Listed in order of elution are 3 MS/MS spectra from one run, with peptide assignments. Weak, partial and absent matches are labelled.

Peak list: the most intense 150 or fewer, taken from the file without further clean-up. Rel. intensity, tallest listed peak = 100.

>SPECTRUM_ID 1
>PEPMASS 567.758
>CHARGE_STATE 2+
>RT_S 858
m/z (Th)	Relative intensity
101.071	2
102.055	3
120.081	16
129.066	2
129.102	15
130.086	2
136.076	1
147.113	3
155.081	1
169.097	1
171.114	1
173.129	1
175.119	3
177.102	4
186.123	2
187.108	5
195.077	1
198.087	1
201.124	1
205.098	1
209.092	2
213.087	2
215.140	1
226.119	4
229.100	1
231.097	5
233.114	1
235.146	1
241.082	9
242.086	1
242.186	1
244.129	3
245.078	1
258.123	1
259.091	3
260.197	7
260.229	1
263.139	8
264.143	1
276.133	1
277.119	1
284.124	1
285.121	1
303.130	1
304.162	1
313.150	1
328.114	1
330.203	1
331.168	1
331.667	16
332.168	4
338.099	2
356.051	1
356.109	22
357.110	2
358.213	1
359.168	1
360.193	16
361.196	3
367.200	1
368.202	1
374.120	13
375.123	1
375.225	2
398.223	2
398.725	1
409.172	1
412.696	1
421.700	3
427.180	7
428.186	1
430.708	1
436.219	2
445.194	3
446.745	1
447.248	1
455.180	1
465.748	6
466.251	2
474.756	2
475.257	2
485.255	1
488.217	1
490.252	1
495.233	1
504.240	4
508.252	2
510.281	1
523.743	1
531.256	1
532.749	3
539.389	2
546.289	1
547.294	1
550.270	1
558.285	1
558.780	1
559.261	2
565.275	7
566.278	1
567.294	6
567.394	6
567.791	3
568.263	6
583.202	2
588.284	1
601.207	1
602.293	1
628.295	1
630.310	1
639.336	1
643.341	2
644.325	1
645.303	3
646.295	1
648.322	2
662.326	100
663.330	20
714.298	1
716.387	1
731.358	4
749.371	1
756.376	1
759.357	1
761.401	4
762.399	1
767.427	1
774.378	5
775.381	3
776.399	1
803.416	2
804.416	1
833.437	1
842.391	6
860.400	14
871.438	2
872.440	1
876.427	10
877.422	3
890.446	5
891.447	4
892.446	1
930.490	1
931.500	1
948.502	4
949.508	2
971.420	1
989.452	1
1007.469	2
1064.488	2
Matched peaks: 175.119: y1+ | 304.162: y2+ | 508.252: y4+ | 565.275: y5+ | 662.326: y6+ | 331.667: y6++ | 761.401: y7+ | 876.427: y8+ | 259.091: b2+ | 374.120: b3+ | 645.303: y6-NH3+ | 241.082: b2-H2O+ | 356.109: b3-H2O+ | 455.180: b4-H2O+ | 102.055: a1+ | 231.097: a2+ | 155.081: internal PG | 177.102: internal GF-CO | 205.098: internal GF | 245.078: internal ED | 277.119: internal FE | 488.217: internal PGGFE | 120.081: imm. F | 242.086: b2-H2O+ isotope | 332.168: y6++ isotope | 357.110: b3-H2O+ isotope | 375.123: b3+ isotope | 566.278: y5+ isotope | 663.330: y6+ isotope | 762.399: y7+ isotope
Putative peptide: EEDVPGGFER
Probability: 95%
Calculated monoisotopic mass: 1133.4989 Da; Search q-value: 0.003

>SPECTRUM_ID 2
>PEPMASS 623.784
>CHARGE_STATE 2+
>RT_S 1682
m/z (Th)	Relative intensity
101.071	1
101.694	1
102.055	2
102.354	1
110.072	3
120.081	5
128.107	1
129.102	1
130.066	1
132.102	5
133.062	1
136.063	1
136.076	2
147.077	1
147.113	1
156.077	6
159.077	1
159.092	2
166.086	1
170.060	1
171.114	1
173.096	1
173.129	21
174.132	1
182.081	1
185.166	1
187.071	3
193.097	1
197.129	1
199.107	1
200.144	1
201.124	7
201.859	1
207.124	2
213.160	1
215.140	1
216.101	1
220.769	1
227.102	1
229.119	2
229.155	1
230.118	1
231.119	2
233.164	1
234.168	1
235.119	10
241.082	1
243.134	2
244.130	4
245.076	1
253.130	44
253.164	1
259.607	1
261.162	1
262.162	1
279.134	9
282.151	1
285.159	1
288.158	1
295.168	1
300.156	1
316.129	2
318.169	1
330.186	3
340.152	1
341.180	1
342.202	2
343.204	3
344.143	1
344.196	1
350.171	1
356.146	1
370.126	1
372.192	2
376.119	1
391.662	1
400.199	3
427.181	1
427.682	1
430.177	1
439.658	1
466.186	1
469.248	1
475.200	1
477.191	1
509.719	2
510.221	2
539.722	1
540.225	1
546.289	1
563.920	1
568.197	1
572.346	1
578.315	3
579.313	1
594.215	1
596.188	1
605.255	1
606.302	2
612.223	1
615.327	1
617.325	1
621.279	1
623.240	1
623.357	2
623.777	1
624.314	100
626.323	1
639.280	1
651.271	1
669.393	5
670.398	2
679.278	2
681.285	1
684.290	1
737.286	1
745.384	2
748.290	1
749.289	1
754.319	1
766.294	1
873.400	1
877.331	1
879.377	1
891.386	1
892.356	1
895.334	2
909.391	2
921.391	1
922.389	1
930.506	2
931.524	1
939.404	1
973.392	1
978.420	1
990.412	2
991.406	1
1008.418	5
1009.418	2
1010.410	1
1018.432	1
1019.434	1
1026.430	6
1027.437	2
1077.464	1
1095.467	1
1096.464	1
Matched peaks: no ion series assigned
Putative peptide: no reliable match

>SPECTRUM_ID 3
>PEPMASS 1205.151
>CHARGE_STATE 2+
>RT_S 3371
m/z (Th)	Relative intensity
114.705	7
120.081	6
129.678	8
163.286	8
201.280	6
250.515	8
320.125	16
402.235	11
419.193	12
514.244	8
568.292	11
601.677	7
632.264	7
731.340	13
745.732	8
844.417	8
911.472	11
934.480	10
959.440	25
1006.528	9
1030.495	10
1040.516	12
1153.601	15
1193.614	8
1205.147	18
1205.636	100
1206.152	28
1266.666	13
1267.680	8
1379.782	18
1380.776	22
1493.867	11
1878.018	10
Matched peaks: 568.292: y5+ | 911.472: y8+ | 1040.516: y9+ | 1153.601: y10+ | 1379.782: y12+ | 1878.018: y18+ | 320.125: b3+ | 419.193: b4+ | 1205.147: parent++ | 120.081: imm. F | 1380.776: y12+ isotope
Putative peptide: DGFVIGEGAAILILETLEHAQGR
Probability: 90%
Calculated monoisotopic mass: 2408.2700 Da; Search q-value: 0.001

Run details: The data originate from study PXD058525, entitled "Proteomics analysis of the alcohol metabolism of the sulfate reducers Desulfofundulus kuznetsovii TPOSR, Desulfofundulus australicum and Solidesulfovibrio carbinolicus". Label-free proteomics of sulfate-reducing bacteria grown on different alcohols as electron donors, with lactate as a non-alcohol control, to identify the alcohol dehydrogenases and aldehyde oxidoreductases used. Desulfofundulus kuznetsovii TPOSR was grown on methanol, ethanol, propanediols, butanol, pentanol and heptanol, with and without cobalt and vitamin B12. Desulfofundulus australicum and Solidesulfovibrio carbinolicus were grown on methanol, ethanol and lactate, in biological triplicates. The sample: organism: Desulfofundulus kuznetsovii; strain: TPOSR; material: cells; genotype: wild type; treatment: electron donor: butanol; dose: 5 mM; medium: sulfate basal medium with cobalt and vitamin B12; time: mid-exponential phase; setting: 55 °C. The protein sample was treated with trypsin for digestion. Instrument used: Orbitrap Exploris 480. Fragmentation used: HCD.